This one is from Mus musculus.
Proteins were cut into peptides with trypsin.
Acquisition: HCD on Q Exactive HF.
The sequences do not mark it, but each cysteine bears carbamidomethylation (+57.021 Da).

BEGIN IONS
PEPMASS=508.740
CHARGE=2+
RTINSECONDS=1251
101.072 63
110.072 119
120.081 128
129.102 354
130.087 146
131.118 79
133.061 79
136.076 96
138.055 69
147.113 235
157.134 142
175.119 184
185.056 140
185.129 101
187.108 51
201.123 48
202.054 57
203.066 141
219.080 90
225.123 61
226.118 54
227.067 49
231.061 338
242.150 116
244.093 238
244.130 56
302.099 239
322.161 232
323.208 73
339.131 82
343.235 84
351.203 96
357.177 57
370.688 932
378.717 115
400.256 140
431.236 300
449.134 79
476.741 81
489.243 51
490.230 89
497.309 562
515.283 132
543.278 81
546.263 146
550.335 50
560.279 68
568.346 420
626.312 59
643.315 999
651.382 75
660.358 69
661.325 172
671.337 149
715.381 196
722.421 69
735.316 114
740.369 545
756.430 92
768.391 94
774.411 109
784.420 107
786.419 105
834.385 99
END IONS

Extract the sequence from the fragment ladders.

For the precursor at m/z 508.740 in charge state 2+, the neutral mass is 1015.465 Da.

With water plus a proton (19.018) as the starting point, the y ladder from the C-terminus reads:
y1 147.113: +128.095 = K
y3 343.235: +196.122 = a gap consistent with P + V
y4 400.256: +57.021 = G
y5 497.309: +97.053 = P
y6 568.346: +71.037 = A
y7 715.381: +147.035 = M(+15.99)
y8 786.419: +71.038 = A
Spacing between the final y ion and MH+: 230.05 = tentatively D + D

b series, N-terminal end first, starting from the mass of a proton (1.007):
b2 231.061: +230.054 = tentatively D + D
b3 302.099: +71.038 = A
b4 449.134: +147.035 = M(+15.99)

That gives {230.054}AM[Oxidation]APG{196.122}K; these steps do not settle the rest.

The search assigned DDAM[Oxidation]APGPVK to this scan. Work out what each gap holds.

DD accounts for the 230.054 gap (calc. 230.054).
PV accounts for the 196.122 gap (calc. 196.121).
Peptide mass: 1015.464 Da (calculated).

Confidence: high
Matched peaks: 129.10 y(1)-H2O | 130.09 y(1)-NH3 | 147.11 y(1) | 203.07 a(2) | 226.12 APG internal | 231.06 b(2) | 302.10 b(3) | 343.24 y(3) | 351.20 PGPV internal | 400.26 y(4) | 449.13 b(4) | 476.74 precursor-CH4SO(2+) | 497.31 y(5) | 568.35 y(6) | 651.38 y(7)-CH4SO | 715.38 y(7) | 722.42 y(8)-CH4SO | 786.42 y(8)